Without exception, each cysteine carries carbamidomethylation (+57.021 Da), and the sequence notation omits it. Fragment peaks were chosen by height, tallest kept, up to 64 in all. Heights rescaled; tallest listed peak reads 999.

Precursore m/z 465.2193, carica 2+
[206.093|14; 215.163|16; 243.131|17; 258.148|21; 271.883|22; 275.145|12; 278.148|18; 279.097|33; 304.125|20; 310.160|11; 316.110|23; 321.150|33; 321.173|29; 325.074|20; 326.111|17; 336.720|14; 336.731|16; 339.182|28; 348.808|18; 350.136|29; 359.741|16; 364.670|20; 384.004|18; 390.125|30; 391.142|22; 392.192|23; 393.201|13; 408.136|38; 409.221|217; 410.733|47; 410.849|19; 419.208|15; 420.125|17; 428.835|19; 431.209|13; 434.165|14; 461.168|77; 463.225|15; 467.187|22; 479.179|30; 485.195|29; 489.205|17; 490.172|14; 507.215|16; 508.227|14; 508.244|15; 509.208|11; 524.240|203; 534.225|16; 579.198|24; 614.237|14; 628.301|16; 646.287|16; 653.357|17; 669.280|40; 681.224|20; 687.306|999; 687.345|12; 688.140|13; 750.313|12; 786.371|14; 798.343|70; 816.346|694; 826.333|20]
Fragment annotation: 243.13 (b(2)), 279.10 (YD internal), 321.15 (y(2)-17), 390.13 (EYD-18 internal), 392.19 (y(3)-17), 408.14 (EYD internal), 409.22 (y(3)), 507.22 (y(4)-17), 524.24 (y(4)), 687.31 (y(5)), 798.34 (y(6)-18), 816.35 (y(6))
Rank 1: IEYDAYR (confidence 90%) / LEYDAYR (confidence 10%)
The I/L forms fit the peaks equally well.
Modifications: none | Calculated mass: 928.4290 Da | Precursor error: -5.4 ppm | Bond coverage: 4 of 6 | Residues whose order the peaks leave open: A5-R7

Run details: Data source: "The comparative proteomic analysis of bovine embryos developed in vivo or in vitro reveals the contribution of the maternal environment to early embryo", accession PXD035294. Taxonomy: Bos taurus. Sample conditions: material: pool of 4 embryos; time: 8-12 cell stage. The protease used was trypsin. The data come from timsTOF.